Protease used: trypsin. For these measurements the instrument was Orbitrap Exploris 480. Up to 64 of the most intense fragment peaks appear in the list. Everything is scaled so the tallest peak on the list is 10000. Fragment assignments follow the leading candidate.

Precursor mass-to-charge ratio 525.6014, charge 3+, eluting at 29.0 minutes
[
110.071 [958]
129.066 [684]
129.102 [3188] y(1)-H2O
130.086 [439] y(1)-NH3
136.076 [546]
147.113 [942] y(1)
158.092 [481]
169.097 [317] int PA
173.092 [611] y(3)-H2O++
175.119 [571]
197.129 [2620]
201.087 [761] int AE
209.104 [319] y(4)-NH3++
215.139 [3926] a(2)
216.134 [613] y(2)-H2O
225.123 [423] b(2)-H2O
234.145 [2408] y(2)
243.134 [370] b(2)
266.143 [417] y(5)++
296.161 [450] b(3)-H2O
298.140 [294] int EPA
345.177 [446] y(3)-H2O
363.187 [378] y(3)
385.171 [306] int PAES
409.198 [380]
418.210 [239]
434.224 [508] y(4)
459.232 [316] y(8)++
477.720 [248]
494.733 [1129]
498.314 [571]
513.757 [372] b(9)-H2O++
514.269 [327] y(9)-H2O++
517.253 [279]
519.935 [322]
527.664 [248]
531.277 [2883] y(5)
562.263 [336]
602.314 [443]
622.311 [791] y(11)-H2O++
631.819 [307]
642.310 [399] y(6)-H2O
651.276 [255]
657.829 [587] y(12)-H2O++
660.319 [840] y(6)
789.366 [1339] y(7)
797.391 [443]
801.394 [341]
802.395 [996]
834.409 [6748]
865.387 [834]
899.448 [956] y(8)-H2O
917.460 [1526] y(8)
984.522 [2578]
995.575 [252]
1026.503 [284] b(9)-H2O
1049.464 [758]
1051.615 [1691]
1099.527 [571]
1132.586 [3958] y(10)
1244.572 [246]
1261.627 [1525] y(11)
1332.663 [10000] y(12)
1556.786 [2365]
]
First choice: EIAESKKEEPAESK
Assignment confidence: very strong
Next best: none close
Modified residues: none
Molecular formula: C66H111N17O27
Error: -0.7 ppm
Bond coverage: 11 of 13
Order taken from the database: E1-I2, S5-K6